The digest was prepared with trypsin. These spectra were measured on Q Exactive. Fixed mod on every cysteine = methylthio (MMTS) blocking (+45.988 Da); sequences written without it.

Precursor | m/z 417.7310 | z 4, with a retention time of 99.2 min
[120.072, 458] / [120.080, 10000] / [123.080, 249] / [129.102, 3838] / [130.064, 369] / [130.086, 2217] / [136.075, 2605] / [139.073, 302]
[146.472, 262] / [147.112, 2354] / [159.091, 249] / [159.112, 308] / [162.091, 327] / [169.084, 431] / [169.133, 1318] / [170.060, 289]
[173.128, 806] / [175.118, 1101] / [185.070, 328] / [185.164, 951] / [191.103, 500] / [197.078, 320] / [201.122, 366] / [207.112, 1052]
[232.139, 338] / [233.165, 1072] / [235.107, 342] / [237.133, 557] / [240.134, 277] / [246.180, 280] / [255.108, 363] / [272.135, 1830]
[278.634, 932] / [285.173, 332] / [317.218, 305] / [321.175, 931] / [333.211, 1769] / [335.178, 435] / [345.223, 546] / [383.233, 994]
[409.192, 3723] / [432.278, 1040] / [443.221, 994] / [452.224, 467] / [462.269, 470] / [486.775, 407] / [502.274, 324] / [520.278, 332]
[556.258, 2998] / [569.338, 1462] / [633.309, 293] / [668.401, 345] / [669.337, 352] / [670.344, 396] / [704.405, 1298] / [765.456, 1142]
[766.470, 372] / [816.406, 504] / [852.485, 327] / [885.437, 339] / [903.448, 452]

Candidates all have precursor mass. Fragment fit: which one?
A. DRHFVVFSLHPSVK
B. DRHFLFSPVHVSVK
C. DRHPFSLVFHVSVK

Final answer: B, DRHFLFSPVHVSVK. Matched b and y ions stand at 7 for A, 19 for B and 8 for C.

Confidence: 0.99
Ions assigned:
  120.08 immonium F
  129.10 y1-H2O
  130.09 y1-NH3
  147.11 y1
  207.11 int FS-CO
  235.11 int FS
  237.13 int VH
  246.18 y2
  255.11 b2-NH3
  272.14 b2
  278.63 b4++
  285.17 y5++
  333.21 y3
  335.18 b5++
  383.23 y7++
  409.19 b3
  432.28 y4
  443.22 b7-H2O++
  452.22 b7++
  556.26 b4
  569.34 y5
  668.40 y6
  669.34 b5
  765.46 y7
  816.41 b6
  852.49 y8
  885.44 b7-H2O
  903.45 b7